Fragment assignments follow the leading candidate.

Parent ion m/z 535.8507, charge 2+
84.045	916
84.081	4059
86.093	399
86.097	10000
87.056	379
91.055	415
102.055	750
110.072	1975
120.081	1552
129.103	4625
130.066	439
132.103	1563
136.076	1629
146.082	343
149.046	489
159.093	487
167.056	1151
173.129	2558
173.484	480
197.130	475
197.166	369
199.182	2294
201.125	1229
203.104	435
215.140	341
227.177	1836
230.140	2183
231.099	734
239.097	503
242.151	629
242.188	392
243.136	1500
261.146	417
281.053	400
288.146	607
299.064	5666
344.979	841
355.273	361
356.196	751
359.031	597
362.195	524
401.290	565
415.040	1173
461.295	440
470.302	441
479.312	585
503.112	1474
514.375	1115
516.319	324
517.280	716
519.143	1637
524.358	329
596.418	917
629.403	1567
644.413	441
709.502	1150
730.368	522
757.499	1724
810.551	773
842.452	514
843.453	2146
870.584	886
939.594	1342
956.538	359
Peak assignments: 84.081 -> immonium K-NH3, 86.097 -> immonium L/I, 132.103 -> y1, 173.129 -> a2, 201.125 -> b2, 355.273 -> int. LLK, 401.290 -> y3, 470.302 -> b8(2+), 514.375 -> y4, 629.403 -> y5, 757.499 -> y6, 870.584 -> y7
What it could be:
  SLLKDILRL, 60%
  LSLKIIRDL, 30%
  SLLLKQKQL, 5%
Neutral mass: 1069.687 Da

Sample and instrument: The sample derives from Homo sapiens. Sample details: run type: fraction series; strain: SK-N-MC expressing HLA-A*02:01; material: cells; health: Ewing sarcoma; treatment: interferon gamma; dose: 100 IU/mL; time: 24 h; extract: HLA class I peptides (bb7.2 immunoprecipitation); fraction: 7. Which protease was used? None; the peptides were measured undigested. Note that the data were acquired on Orbitrap Fusion with HCD fragmentation.